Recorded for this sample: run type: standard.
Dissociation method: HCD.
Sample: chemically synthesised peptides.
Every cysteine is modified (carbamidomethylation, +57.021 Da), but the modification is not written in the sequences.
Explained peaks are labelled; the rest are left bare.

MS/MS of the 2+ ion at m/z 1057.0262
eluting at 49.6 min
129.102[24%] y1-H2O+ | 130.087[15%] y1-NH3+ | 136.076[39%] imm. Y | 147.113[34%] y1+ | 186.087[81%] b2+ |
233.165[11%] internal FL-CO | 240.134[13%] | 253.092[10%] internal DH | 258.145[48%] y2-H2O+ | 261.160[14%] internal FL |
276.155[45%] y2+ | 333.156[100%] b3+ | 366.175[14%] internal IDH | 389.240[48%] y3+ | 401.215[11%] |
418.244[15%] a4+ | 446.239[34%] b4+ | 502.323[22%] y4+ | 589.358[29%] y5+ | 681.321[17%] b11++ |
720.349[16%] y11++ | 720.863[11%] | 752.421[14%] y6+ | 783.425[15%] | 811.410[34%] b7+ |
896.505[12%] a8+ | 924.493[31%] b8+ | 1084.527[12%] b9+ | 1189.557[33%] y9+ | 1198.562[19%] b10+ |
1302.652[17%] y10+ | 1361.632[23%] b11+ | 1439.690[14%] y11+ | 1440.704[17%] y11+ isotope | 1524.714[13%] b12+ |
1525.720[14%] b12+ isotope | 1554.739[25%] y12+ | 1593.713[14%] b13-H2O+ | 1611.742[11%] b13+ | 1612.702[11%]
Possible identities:
- GQFLIDHICNYYSLLEK: confident, 99%
Modifications: only the fixed ones
Explained intensity: 94%
Backbone bonds with an ion: 15 of 16
Order not fixed by the main ion series: G1-Q2